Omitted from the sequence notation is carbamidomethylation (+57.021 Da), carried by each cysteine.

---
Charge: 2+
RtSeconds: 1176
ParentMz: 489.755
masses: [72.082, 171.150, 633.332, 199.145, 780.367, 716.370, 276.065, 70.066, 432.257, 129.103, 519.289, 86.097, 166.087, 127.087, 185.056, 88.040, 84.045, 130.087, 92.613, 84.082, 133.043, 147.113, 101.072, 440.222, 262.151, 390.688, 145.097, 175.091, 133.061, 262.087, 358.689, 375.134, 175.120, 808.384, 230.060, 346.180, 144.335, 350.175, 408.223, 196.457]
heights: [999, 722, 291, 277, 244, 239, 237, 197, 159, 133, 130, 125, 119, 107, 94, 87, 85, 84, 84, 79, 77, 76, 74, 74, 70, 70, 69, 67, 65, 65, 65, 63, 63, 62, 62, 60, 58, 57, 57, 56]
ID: VVM[+15.9949]NSGISR
Match confidence: confident
Modified residues: oxidation on M3 | Monoisotopic mass: 977.4964 Da | Intensity explained: 64% | Bonds covered: 7 of 8 | Protein match: NTR domain-containing protein (LOC115576906, A0A671YE32) | Organism: Sparus aurata | Precursor neutral mass: 977.495 Da
Peak annotations: {"72.082": "immonium V", "86.097": "immonium L/I", "171.150": "a2", "175.120": "y1", "199.145": "b2", "262.087": "internal-M[+15.9949]N", "262.151": "y2", "346.180": "b3", "358.689": "y7-CH4SO²⁺", "390.688": "y7²⁺", "408.223": "y8-CH4SO²⁺", "432.257": "y4", "440.222": "y8²⁺", "519.289": "y5", "633.332": "y6", "716.370": "y7-CH4SO", "780.367": "y7"}

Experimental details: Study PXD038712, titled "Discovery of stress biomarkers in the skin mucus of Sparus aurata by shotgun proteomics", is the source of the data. Species of origin: Sparus aurata. The sample: material: skin mucus; treatment: hypoxia. Enzyme: trypsin. The spectra were recorded on Q Exactive.